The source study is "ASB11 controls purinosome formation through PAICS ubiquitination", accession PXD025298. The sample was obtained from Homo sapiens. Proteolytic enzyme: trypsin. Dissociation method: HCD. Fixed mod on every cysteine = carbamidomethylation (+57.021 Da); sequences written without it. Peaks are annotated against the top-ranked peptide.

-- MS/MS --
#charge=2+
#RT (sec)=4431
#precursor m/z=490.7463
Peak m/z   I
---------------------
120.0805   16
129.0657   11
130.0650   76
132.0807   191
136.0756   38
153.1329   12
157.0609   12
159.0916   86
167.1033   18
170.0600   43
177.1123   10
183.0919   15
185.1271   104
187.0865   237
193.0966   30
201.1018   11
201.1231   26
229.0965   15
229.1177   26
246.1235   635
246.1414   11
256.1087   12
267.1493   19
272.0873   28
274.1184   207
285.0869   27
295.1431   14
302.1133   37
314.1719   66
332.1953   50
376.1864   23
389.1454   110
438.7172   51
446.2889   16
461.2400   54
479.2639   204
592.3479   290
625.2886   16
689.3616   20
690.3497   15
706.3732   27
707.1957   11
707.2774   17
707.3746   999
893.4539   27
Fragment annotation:
ion	m/z
y1	185.1271
y2	332.1953
y3	479.2639
y4	592.3479
y5	707.3746
y6	893.4539
b2	274.1184
b3	389.1454
y5-H2O	689.3616
y5-NH3	690.3497
y6-NH3^2+	438.7172
b2-H2O	256.1087
a2	246.1235
internal DI-CO	201.1231
internal DI	229.1177
internal FF-CO	267.1493
internal FF	295.1431
internal WD	302.1133
internal DIF	376.1864
Imm-F	120.0805
Imm-W	159.0916
Candidates:
#1 SWDIFFR[+10.0083] (prob. 0.99)
Modified residues: a heavy SILAC label on R7 | Chemical formula: C42[13C]6H63N7[15N]4O11 | Precursor error: -1.1 ppm | Matched intensity: 75% | Bonds covered: 6 of 6 | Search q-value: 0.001 | Protein: 2-oxoglutarate dehydrogenase complex component E1 (OGDH, Q02218) | Location: 75-81 | Organism: Homo sapiens | Observed mass: 979.478 Da